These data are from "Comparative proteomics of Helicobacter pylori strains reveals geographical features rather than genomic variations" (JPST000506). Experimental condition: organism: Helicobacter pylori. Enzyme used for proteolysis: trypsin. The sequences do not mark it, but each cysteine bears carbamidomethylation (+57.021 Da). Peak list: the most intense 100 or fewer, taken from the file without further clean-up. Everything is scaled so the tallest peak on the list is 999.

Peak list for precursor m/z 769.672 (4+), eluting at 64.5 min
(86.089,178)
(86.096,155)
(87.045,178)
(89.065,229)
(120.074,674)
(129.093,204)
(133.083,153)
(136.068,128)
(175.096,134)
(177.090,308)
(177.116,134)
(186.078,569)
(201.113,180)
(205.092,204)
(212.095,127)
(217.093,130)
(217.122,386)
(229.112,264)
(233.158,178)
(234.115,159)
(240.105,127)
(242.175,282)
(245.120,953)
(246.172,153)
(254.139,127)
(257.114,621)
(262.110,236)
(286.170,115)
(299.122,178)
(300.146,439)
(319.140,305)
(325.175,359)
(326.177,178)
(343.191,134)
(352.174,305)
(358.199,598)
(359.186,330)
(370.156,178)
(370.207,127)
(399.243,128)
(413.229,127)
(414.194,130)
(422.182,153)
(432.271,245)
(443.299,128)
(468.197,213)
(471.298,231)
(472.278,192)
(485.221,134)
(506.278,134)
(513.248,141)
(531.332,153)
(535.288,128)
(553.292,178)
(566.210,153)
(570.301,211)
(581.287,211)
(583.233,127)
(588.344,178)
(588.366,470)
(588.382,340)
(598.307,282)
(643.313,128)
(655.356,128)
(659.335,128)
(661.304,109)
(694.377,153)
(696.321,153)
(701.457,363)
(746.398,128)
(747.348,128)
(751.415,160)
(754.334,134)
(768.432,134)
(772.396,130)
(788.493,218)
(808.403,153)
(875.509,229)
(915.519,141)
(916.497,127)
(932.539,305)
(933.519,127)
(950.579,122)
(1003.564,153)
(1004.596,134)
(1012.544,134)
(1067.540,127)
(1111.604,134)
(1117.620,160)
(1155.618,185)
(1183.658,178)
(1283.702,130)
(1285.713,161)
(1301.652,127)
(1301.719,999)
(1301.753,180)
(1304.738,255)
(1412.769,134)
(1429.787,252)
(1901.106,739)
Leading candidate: ANALDLIGFNFPFIIKPNSAGSSLGVSVVK
Confidence: 90%
Alternative assignments: none found
Formula: C143H227N35O40; Monoisotopic mass: 3074.6805 Da; Share of listed intensity explained: 20%; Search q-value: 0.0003; Residues whose order the peaks leave open: A1-L4, D5-L6, I7-I15, P17-S19, G25-K30
Identified fragments:
y6 588.366
y7 701.457
y8 788.493
y9 875.509
y10 932.539
y11 1003.564
y14 1301.719
y15 1429.787
b4 370.207
b6 598.307
y6-NH3++ 286.170
y10-NH3 915.519
y14-H2O 1283.702
y15-NH3 1412.769
b6-NH3 581.287
b7-NH3 694.377
imm. L/I 86.096